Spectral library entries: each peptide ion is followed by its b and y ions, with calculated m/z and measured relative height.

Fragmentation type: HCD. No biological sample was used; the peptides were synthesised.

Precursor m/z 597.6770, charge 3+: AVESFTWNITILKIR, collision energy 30
1257.77:14 = y10
1156.72:28 = y9
970.64:68 = y8
856.60:33 = y7
810.96:100 = y13²⁺
746.44:59 = y12²⁺
743.51:83 = y6
702.92:46 = y11²⁺
642.47:21 = y5
629.39:58 = y10²⁺
578.86:48 = y9²⁺
529.38:27 = y4
485.82:7 = y8²⁺
416.30:24 = y3
288.20:18 = y2
175.12:23 = y1
171.11:89 = b2

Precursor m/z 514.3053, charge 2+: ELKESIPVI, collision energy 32
896.51:12 = b8
797.44:4 = b7
785.48:7 = y7
700.39:100 = b6
587.30:19 = b5
500.27:15 = b4
399.22:12 = b7²⁺
371.23:7 = b3
328.22:70 = y3
243.13:6 = b2
231.17:25 = y2
132.10:77 = y1

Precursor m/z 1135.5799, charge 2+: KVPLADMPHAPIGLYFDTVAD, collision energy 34
1440.80:10 = b14
1327.72:6 = b13
1270.70:12 = b12
1210.60:22 = y11
1071.53:6 = y20²⁺
1060.56:100 = b10
1033.54:10 = b19²⁺
1022.00:6 = y19²⁺
989.52:27 = b9
984.01:18 = b18²⁺
933.48:38 = b17²⁺
875.97:8 = b16²⁺
802.44:26 = b15²⁺
755.41:22 = b7
720.91:36 = b14²⁺
667.29:4 = y6
664.36:25 = b13²⁺
635.85:6 = b12²⁺
624.37:28 = b6
530.78:20 = b10²⁺
509.34:8 = b5
438.31:4 = b4
325.22:5 = b3
304.15:12 = y3
228.17:42 = b2
205.08:29 = y2
134.04:5 = y1

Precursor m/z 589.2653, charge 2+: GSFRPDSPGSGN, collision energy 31
1045.47:42 = b11
1033.47:3 = y10
988.45:47 = b10
901.42:39 = b9
886.40:5 = y9
844.39:4 = b8
747.34:100 = b7
730.30:14 = y8
660.31:48 = b6
545.28:1 = b5
523.24:15 = b11²⁺
518.22:12 = y6
517.24:1 = y10²⁺
494.73:16 = b10²⁺
451.21:12 = b9²⁺
448.23:48 = b4
443.70:1 = y9²⁺
431.19:90 = y5
422.70:10 = b8²⁺
374.17:3 = b7²⁺
334.14:4 = y4
277.11:23 = y3
190.08:63 = y2
145.06:8 = b2
133.06:92 = y1

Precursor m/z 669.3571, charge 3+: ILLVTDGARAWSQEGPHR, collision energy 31
946.99:15 = y17²⁺
890.45:100 = y16²⁺
833.91:55 = y15²⁺
810.39:3 = y7
784.37:66 = y14²⁺
733.85:14 = y13²⁺
676.33:39 = y12²⁺
595.29:3 = y5
498.74:3 = y8²⁺
466.25:7 = y4
340.26:14 = b3
227.18:40 = b2
175.12:15 = y1

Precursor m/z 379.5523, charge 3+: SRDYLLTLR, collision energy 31
748.40:3 = b6
635.31:57 = b5
615.42:3 = y5
522.23:93 = b4
502.33:73 = y4
389.25:100 = y3
359.17:76 = b3
288.20:22 = y2
244.14:5 = b2
195.13:1 = y3²⁺
180.09:1 = b3²⁺
175.12:43 = y1

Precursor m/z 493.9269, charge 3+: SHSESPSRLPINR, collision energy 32
696.87:1 = y12²⁺
653.33:1 = b12²⁺
628.34:100 = y11²⁺
612.38:2 = y5
596.31:1 = b11²⁺
584.83:15 = y10²⁺
528.20:1 = b5
520.30:16 = y9²⁺
499.30:6 = y4
491.24:1 = b9²⁺
476.79:3 = y8²⁺
441.17:1 = b4
434.70:1 = b8²⁺
402.25:1 = y3
384.75:1 = y6²⁺
312.13:2 = b3
289.16:1 = y2
250.15:1 = y4²⁺
225.10:33 = b2
175.12:4 = y1

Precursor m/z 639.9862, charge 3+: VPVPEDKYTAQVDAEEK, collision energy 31
1622.75:1 = y14
1396.66:2 = y12
1281.63:2 = y11
1153.54:8 = y10
1100.56:1 = b10
990.47:10 = y9
928.48:1 = b8
909.94:4 = y16²⁺
889.43:7 = y8
861.42:12 = y15²⁺
818.39:7 = y7
811.88:100 = y14²⁺
765.41:1 = b7
763.35:4 = y13²⁺
757.38:1 = b14²⁺
721.86:1 = b13²⁺
698.83:7 = y12²⁺
690.33:8 = y6
641.32:2 = y11²⁺
637.32:1 = b6
614.81:1 = b11²⁺
591.26:7 = y5
495.74:1 = y9²⁺
476.24:7 = y4
409.70:1 = y7²⁺
405.20:2 = y3
296.20:8 = b3
276.16:7 = y2
197.13:39 = b2
147.11:4 = y1

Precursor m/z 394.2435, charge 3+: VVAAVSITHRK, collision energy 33
911.54:11 = y8
840.51:20 = y7
741.45:100 = b8
741.44:100 = y6
654.40:30 = y5
541.33:69 = y10²⁺
541.32:69 = y4
491.79:46 = y9²⁺
456.27:28 = y8²⁺
440.27:18 = y3
420.76:23 = y7²⁺
371.22:35 = y6²⁺
327.71:7 = y5²⁺
303.21:5 = y2
271.16:5 = y4²⁺
199.14:28 = b2
147.11:12 = y1

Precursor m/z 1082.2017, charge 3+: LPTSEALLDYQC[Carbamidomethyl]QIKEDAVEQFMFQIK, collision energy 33
1612.80:35 = y13
1517.73:38 = y25²⁺
1484.71:36 = y12
1359.17:33 = y22²⁺
1355.67:26 = y11
1355.64:26 = b23²⁺
1323.65:34 = y21²⁺
1267.11:55 = y20²⁺
1240.64:30 = y10
1210.57:52 = y19²⁺
1169.60:31 = y9
1153.05:35 = y18²⁺
1071.52:47 = y17²⁺
1070.53:56 = y8
1007.49:49 = y16²⁺
941.49:44 = y7
813.43:31 = y6
806.91:26 = y13²⁺
712.39:63 = b7
666.36:27 = y5
599.30:100 = b6
535.32:57 = y4
528.27:29 = b5
388.26:36 = y3
312.19:28 = b3
268.17:24 = y4²⁺
260.20:31 = y2
211.14:64 = b2
147.11:43 = y1

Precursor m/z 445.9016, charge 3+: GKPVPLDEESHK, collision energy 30
954.45:90 = y8
857.40:17 = y7
744.32:40 = y6
629.29:14 = y5
575.79:10 = y10²⁺
527.26:8 = y9²⁺
500.25:13 = y4
479.30:11 = b5
477.73:100 = y8²⁺
382.24:25 = b4
371.20:13 = y3
284.17:8 = y2
283.18:11 = b3
240.15:8 = b5²⁺
186.12:34 = b2
147.11:15 = y1

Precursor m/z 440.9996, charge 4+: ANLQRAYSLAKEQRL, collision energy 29
1107.62:1 = y9
1017.55:4 = b9
944.55:3 = y8
857.52:4 = y7
744.44:35 = y6
731.91:7 = y12²⁺
673.40:35 = y5
667.88:2 = y11²⁺
654.37:2 = b6
589.83:5 = y10²⁺
583.33:3 = b5
563.98:65 = y14³⁺
554.31:12 = y9²⁺
545.30:56 = y4
543.97:5 = b14³⁺
525.97:100 = y13³⁺
491.93:6 = b13³⁺
488.28:66 = y12³⁺
472.78:35 = y8²⁺
445.59:18 = y11³⁺
429.26:9 = y7²⁺
416.26:20 = y3
372.72:23 = y6²⁺
337.20:21 = y5²⁺
299.17:7 = b3
292.17:2 = b5²⁺
288.20:2 = y2
186.09:26 = b2
132.10:4 = y1

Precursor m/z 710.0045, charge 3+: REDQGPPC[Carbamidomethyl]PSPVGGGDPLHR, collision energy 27
1606.69:3 = b16
1445.70:2 = y14
1348.64:2 = y13
1320.60:4 = b12
1188.61:24 = y12
1124.48:44 = b10
1091.56:8 = y11
1004.53:84 = y10
977.45:2 = b19²⁺
940.39:74 = b8
907.47:14 = y9
808.41:71 = y8
803.85:2 = b16²⁺
800.39:3 = y16²⁺
771.88:8 = y15²⁺
751.38:16 = y7
723.35:2 = y14²⁺
694.36:4 = y6
689.31:6 = b13²⁺
683.31:10 = b6
660.80:10 = b12²⁺
611.27:15 = b11²⁺
594.81:46 = y12²⁺
586.26:36 = b5
562.74:24 = b10²⁺
546.28:3 = y11²⁺
529.24:11 = b4
522.31:32 = y4
519.23:3 = b9²⁺
502.77:100 = y10²⁺
470.70:22 = b8²⁺
454.24:2 = y9²⁺
404.71:8 = y8²⁺
401.18:7 = b3
390.69:18 = b7²⁺
376.20:4 = y7²⁺
342.16:24 = b6²⁺
293.63:2 = b5²⁺
265.12:2 = b4²⁺
261.66:9 = y4²⁺
175.12:6 = y1

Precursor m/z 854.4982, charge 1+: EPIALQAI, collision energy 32
725.46:2 = y7
723.40:11 = b7
652.37:27 = b6
524.31:49 = b5
515.32:2 = y5
444.28:5 = y4
411.22:100 = b4
340.19:23 = b3
331.20:15 = y3
227.10:13 = b2
203.14:6 = y2
132.10:16 = y1